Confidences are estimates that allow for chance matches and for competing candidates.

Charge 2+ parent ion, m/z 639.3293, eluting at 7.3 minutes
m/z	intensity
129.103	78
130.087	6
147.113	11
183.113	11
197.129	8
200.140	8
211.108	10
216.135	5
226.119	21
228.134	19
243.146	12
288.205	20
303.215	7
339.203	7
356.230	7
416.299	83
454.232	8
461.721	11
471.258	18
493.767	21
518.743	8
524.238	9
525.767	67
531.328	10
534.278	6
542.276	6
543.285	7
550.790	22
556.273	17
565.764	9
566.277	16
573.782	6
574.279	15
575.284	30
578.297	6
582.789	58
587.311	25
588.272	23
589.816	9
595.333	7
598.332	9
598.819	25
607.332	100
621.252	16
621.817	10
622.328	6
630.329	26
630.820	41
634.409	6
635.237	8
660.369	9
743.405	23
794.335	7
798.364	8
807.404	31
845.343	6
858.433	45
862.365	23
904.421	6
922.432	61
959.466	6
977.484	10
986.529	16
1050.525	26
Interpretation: LNKDM[Oxidation]EDLRK (99%)
Formula: C52H92N16O19S; Calculated monoisotopic mass: 1276.6445 Da; Mass error: -0.4 ppm; Matched intensity: 74%; Cleavages seen: 9 of 9; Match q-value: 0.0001; From protein: Apolipoprotein A-Ib (apoa1b, A0A0R4IKF0); Protein's organism: Danio rerio
Labelled peaks:
m/z 147.113: y1
m/z 303.215: y2
m/z 416.299: y3
m/z 531.328: y4
m/z 660.369: y5
m/z 807.404: y6
m/z 922.432: y7
m/z 461.721: y7(2+)
m/z 1050.525: y8
m/z 525.767: y8(2+)
m/z 582.789: y9(2+)
m/z 228.134: b2
m/z 356.230: b3
m/z 471.258: b4
m/z 862.365: b7
m/z 566.277: b9(2+)
m/z 129.103: y1-H2O
m/z 130.087: y1-NH3
m/z 743.405: y6-CH4SO
m/z 858.433: y7-CH4SO
m/z 904.421: y7-H2O
m/z 986.529: y8-CH4SO
m/z 493.767: y8-CH4SO(2+)
m/z 550.790: y9-CH4SO(2+)
m/z 573.782: y9-H2O(2+)
m/z 574.279: y9-NH3(2+)
m/z 211.108: b2-NH3
m/z 339.203: b3-NH3
m/z 454.232: b4-NH3
m/z 798.364: b7-CH4SO
m/z 845.343: b7-NH3
m/z 200.140: a2
m/z 607.332: prec-CH4SO(2+)
m/z 630.329: prec-H2O(2+)
m/z 630.820: prec-NH3(2+)
m/z 243.146: internal-NK

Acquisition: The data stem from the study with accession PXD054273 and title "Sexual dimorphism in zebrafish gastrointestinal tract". This sample is of Danio rerio origin. Recorded for this sample: material: gastrointestinal tract. enzyme=trypsin. Measured on Q Exactive HF (HCD).